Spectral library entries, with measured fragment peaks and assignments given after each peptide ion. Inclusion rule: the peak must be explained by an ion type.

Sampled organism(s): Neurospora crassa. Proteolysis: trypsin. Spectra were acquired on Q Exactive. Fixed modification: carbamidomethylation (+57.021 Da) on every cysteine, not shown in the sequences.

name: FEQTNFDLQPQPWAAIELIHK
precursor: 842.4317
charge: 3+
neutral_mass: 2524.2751
moz: [101.072, 110.072, 120.081, 129.103, 147.113, 159.092, 198.124, 201.124, 212.104, 216.099, 226.119, 229.117, 230.114, 234.125, 242.150, 249.124, 251.151, 256.145, 262.119, 263.102, 266.162, 277.119, 284.139, 284.172, 355.177, 377.147, 397.260, 405.177, 426.216, 478.194, 506.225, 510.342, 539.302, 589.338, 602.255, 603.244, 620.270, 639.385, 651.322, 668.343, 752.474, 767.332, 823.509, 882.370, 894.540, 1080.618, 1177.676, 1402.777]
height: [46, 42, 82, 13, 10, 12, 23, 12, 10, 11, 100, 9, 8, 9, 11, 29, 9, 33, 13, 8, 24, 24, 29, 39, 27, 14, 9, 19, 25, 7, 8, 14, 12, 14, 10, 8, 11, 15, 8, 24, 11, 8, 21, 15, 39, 12, 57, 13]
label: ["imm(Q)", "imm(H)", "imm(F)", "y1-H2O", "y1", "imm(W)", "internal-QP-CO", "internal-DL-CO", "internal-QT-H2O", "internal-TN", "internal-QP", "internal-DL", "internal-QT", "internal-NF-CO", "internal-LQ", "a2", "internal-IH", "internal-PW-CO", "internal-NF", "internal-FD", "y2-H2O", "b2", "internal-PW", "y2", "internal-PWA", "internal-NFD", "y3", "b3", "internal-PWAA", "internal-TNFD", "b4", "y4", "internal-PWAAI", "y10++", "b5-H2O", "b5-NH3", "b5", "y5", "internal-PQPWAA", "internal-PWAAIE", "y6", "b6", "y7", "b7", "y8", "y9", "y10", "y12"]
Conf.: 0.99

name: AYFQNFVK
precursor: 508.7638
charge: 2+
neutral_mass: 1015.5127
moz: [101.072, 120.081, 129.103, 130.087, 136.076, 147.113, 207.113, 234.124, 235.108, 243.109, 246.182, 262.119, 276.135, 361.186, 390.177, 393.252, 489.243, 490.260, 537.246, 618.331, 635.349, 782.425]
height: [2, 37, 6, 8, 100, 13, 57, 4, 8, 2, 5, 7, 16, 4, 15, 4, 1, 2, 6, 9, 6, 14]
label: ["imm(Q)", "imm(F)", "y1-H2O", "y1-NH3", "imm(Y)", "y1", "a2", "internal-NF-CO", "b2", "internal-QN", "y2", "internal-NF", "internal-FQ", "internal-NFV", "internal-FQN", "y3", "internal-QNFV", "y4-NH3", "internal-FQNF", "y5-NH3", "y5", "y6"]
Conf.: 0.99

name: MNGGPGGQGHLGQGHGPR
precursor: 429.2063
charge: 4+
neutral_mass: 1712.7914
moz: [101.072, 104.054, 110.072, 127.087, 155.082, 167.094, 172.072, 175.120, 186.088, 195.089, 212.103, 223.156, 229.065, 233.631, 246.091, 251.151, 253.627, 272.174, 308.171, 329.194, 354.680, 411.224, 452.230, 466.254, 479.754, 506.248, 508.267, 523.275, 534.243, 563.779, 600.805, 620.806, 629.313, 651.338, 677.834, 691.326, 708.355, 821.440, 958.489, 1015.515]
height: [10, 77, 100, 13, 15, 10, 15, 19, 6, 16, 8, 17, 6, 11, 6, 14, 12, 10, 6, 32, 9, 7, 20, 10, 7, 7, 15, 27, 16, 7, 10, 9, 31, 10, 6, 8, 71, 37, 6, 8]
label: ["imm(Q)", "imm(M)", "imm(H)", "internal-GP-CO", "internal-GP", "internal-GH-CO", "internal-NG", "y1", "internal-GQ", "internal-GH", "internal-GGP", "internal-HL-CO", "b2-NH3", "y4++", "b2", "internal-HL", "y5-NH3++", "y2", "internal-GHL", "y3", "y7++", "y8++", "y14+++", "y4", "y9++", "y5-NH3", "y10++", "y5", "internal-PGGQGH", "y11-NH3++", "y12++", "y13-NH3++", "y13++", "y6", "y14++", "y7-NH3", "y7", "y8", "y9", "y10"]
Conf.: 0.99

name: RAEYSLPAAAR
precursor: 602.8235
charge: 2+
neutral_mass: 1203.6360
moz: [102.056, 112.088, 136.076, 157.109, 158.093, 175.119, 343.200, 468.262, 485.279, 594.315, 692.372, 720.369, 848.460, 888.452, 959.489, 1002.535, 1030.538, 1048.542]
height: [8, 22, 21, 12, 20, 100, 35, 8, 11, 62, 8, 37, 12, 9, 25, 22, 11, 12]
label: ["imm(E)", "imm(R-NH3)", "imm(Y)", "y1-H2O", "y1-NH3", "y1", "y7++", "y5-NH3", "y5", "precursor-NH3++", "a6", "b6", "y8", "b8", "b9", "a10", "b10", "y10"]
Conf.: 0.99

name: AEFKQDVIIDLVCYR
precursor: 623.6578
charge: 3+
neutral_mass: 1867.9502
moz: [101.072, 102.056, 120.081, 136.076, 173.092, 175.120, 201.088, 481.189, 498.214, 597.283, 710.367, 719.334, 818.403, 825.394, 931.494, 938.482]
height: [33, 28, 72, 61, 41, 71, 24, 26, 58, 71, 79, 33, 47, 100, 20, 58]
label: ["imm(Q)", "imm(E)", "imm(F)", "imm(Y)", "a2", "y1", "b2", "y3-NH3", "y3", "y4", "y5", "b6", "b7", "y6", "b8", "y7"]
Conf.: 0.99